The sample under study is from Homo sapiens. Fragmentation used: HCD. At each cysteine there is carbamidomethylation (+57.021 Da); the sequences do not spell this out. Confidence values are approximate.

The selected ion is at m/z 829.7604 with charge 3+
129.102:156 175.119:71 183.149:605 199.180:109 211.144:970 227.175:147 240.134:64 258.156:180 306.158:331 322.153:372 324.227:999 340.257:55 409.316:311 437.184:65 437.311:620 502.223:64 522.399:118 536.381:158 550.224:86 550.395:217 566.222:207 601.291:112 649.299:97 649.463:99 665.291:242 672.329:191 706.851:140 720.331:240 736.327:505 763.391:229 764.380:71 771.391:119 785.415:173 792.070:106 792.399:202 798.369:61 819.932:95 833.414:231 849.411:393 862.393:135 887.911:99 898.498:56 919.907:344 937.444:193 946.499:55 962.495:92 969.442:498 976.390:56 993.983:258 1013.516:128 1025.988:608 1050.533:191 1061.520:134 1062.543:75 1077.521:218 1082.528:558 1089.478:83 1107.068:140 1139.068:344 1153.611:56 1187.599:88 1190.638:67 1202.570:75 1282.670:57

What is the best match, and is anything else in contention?
LPLLLVDEMEEKDILAVEDM(+15.99)R
Match confidence: 99%

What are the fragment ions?
y1 (175.12) | a2 (183.15) | int(LL-CO) (199.18) | b2 (211.14) | int(LL) (227.18) | y2-CH4SO (258.16) | y2 (322.15) | b3 (324.23) | int(LLL) (340.26) | a4 (409.32) | y3 (437.18) | b4 (437.31) | y4-CH4SO (502.22) | a5 (522.40) | int(PLLLV) (536.38) | b5 (550.40) | y4 (566.22) | y5-CH4SO (601.29) | b6 (649.46) | y5 (665.29) | y6-CH4SO (672.33) | y6 (736.33) | b13++ (763.39) | y7-CH4SO (785.42) | y20+++ (792.07) | y20+++ iso1 (792.40) | b14++ (819.93) | y7 (849.41) | y14++ (862.39) | y15-CH4SO++ (887.91) | y8-CH4SO (898.50) | y15++ (919.91) | y16-CH4SO++ (937.44) | y8 (962.50) | y16++ (969.44) | y17-CH4SO++ (993.98) | y17++ (1025.99) | y18-CH4SO++ (1050.53) | y9 (1077.52) | y18++ (1082.53) | y19-CH4SO++ (1107.07) | y19++ (1139.07) | b10 (1153.61) | y20++ (1187.60)